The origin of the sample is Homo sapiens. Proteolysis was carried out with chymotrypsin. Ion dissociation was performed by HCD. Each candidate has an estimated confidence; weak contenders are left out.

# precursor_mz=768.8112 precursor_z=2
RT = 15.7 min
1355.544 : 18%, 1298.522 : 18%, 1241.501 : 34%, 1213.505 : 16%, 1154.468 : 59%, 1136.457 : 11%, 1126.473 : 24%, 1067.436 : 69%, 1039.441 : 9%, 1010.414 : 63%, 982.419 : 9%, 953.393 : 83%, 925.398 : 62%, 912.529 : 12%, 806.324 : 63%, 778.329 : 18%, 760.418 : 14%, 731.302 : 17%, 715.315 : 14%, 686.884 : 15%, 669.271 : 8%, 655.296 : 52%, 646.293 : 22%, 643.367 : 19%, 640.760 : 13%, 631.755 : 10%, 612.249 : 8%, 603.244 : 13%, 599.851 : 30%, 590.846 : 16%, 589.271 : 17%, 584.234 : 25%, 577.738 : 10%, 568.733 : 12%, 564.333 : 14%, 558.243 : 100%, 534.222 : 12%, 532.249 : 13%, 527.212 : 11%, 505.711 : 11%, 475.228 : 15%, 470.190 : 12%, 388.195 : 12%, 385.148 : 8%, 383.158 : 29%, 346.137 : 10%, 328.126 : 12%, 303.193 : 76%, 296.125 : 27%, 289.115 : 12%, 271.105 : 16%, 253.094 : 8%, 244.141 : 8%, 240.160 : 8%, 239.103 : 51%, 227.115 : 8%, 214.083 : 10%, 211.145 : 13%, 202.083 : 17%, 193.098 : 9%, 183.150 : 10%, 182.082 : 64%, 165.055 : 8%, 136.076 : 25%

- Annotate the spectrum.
  136.076 → imm Y
182.082 → y1
202.083 → int. SGG
227.115 → b2-NH3
239.103 → y2
244.141 → b2
289.115 → int. GSSG
296.125 → y3
383.158 → y4
388.195 → b4
470.190 → y5
475.228 → b5
505.711 → b11²⁺
527.212 → y6
532.249 → b6
534.222 → b12²⁺
568.733 → b13-H2O²⁺
577.738 → b13²⁺
584.234 → y7
589.271 → b7
612.249 → b14-H2O²⁺
640.760 → b15-H2O²⁺
646.293 → b8
669.271 → b16-H2O²⁺
731.302 → y8
778.329 → a9
806.324 → b9
925.398 → a10
953.393 → b10
982.419 → a11
1010.414 → b11
1039.441 → a12
1067.436 → b12
1126.473 → a13
1136.457 → b13-H2O
1154.468 → b13
1213.505 → a14
1241.501 → b14
1298.522 → b15
1355.544 → b16

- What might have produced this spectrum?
  SRGSSGGGC[Carbamidomethyl]FGGSSGGY - 0.99

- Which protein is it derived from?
  Keratin, type I cytoskeletal 10 (KRT10, P13645), residues 58 to 74.